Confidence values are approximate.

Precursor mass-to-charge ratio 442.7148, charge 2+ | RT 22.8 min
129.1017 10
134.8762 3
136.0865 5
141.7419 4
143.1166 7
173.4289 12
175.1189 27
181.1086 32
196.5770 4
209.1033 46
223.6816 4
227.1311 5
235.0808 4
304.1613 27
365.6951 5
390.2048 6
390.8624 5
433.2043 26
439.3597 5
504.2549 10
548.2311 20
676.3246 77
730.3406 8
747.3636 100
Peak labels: 175.12 -> y(1) +R; 304.16 -> y(2) +E; 433.20 -> y(3) +E; 548.23 -> y(4) +D; 676.32 -> y(5) +K; 747.36 -> y(6) +A; 209.10 -> b(2) +HA; 730.34 -> y(6)-NH3; 181.11 -> a(2)
Hits:
  HAKDEER, probability 0.99
Mods: none | Chemical formula: C35H57N13O14 | Theoretical neutral mass: 883.4148 Da | Explained intensity: 80% | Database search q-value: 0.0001 | Source protein: Pre-mRNA-splicing factor CWC25 homolog (CWC25, Q9NXE8) | Residues: 366-372 | Organism: Homo sapiens | Neutral mass: 883.415 Da

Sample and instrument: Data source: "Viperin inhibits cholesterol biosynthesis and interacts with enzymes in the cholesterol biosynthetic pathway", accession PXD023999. The biological source of the sample is Homo sapiens. Sample details: strain: HEK293T; material: cells; genotype: 3x-FLAG empty vector; treatment: anti-FLAG pull-down; extract: anti-FLAG immunoprecipitation. Enzymatic digestion was performed using trypsin. Note that the data were acquired on Orbitrap Fusion with HCD fragmentation.